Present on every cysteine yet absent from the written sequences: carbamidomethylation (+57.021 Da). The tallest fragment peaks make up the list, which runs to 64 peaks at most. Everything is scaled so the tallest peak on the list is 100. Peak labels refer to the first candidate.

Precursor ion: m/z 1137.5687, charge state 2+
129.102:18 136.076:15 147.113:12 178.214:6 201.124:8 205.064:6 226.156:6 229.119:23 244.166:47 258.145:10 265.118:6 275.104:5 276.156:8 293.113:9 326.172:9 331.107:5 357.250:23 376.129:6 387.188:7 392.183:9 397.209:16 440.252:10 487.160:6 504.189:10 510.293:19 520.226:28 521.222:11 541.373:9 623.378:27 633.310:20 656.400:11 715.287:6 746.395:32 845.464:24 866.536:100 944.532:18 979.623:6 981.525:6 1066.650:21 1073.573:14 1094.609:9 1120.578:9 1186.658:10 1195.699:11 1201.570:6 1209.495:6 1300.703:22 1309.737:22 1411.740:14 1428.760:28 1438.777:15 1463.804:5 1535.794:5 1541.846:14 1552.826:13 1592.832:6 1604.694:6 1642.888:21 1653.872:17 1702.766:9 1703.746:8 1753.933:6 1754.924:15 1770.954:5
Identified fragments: 147.11 is y1 +K, 276.16 is y2 +E, 520.23 is y4 +DE, 633.31 is y5 +I, 746.40 is y6 +L, 845.46 is y7 +V, 944.53 is y8 +V, 1073.57 is y9 +E, 1186.66 is y10 +L, 1300.70 is y11 +N, 1428.76 is y12 +Q, 1541.85 is y13 +I, 1642.89 is y14 +T, 1770.95 is y15 +Q, 205.06 is b2 +M[+15.9949]G, 376.13 is b4 +GN, 504.19 is b5 +Q, 1201.57 is b11, 1754.92 is b16, 129.10 is y1-H2O, 258.15 is y2-H2O, 387.19 is y3-H2O, 1411.74 is y12-NH3, 1753.93 is y15-NH3, 487.16 is b5-NH3, 715.29 is b7-H2O, 521.22 is y4 iso1
Putative peptide: M[+15.9949]GGNQQTIQNLEVVLIDEEK (0.99)
Elemental formula: C95H160N26O36S | Theoretical neutral mass: 2273.1209 Da | Mass error: +0.8 ppm | Explained intensity: 41% | Backbone bonds with an ion: 16 of 19 | Measured neutral mass: 2273.123 Da | Order not fixed by the main ion series: M1-G2, G3-N4, D17-E18

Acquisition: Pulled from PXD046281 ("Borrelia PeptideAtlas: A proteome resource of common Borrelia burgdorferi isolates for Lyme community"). Source species: Borreliella burgdorferi. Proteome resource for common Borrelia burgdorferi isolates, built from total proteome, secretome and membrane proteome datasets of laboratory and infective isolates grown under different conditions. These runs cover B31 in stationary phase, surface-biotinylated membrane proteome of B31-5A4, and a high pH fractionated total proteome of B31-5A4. The sample: run type: fraction series; strain: B31-5A4; extract: total proteome, high pH reversed-phase fractionation; fraction: fraction 12.